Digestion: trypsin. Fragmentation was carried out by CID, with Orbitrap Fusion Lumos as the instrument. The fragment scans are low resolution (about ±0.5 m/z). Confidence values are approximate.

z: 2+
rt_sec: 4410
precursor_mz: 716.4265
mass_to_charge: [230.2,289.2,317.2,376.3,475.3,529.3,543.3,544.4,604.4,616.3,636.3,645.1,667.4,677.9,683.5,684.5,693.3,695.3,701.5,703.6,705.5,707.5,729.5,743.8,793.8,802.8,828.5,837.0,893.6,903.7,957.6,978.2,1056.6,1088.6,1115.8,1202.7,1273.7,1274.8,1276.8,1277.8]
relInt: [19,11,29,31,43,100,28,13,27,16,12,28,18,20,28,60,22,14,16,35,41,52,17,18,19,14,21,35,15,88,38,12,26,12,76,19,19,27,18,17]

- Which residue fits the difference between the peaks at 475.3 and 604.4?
  The distance between the peaks is 129.1, which fits the residue mass of glutamate (E), 129.0.

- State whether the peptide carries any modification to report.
  Yes, the peptide has a TMT 6/10/11-plex tag on the N-terminus and a TMT 6/10/11-plex tag on K9.

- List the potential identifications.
  1. (tmt)-SPDSIVEVK(tmt), 99%

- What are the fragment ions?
  289.2 a1, 317.2 b1, 376.3 y1, 475.3 y2, 529.3 b3, 604.4 y3, 616.3 b4, 701.5 a5, 703.6 y4, 707.5 parent-18^2+, 729.5 b5, 828.5 b6, 903.7 y6, 957.6 b7, 1056.6 b8, 1115.8 y8

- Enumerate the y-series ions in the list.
  y1, y2, y3, y4, y6 and y8.

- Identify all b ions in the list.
  b1, b3, b4, b5, b6, b7 and b8.

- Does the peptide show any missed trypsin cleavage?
  None.

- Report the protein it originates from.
  Partitioning defective 6 homolog alpha (PARD6A, Q9NPB6), residues 11 to 19.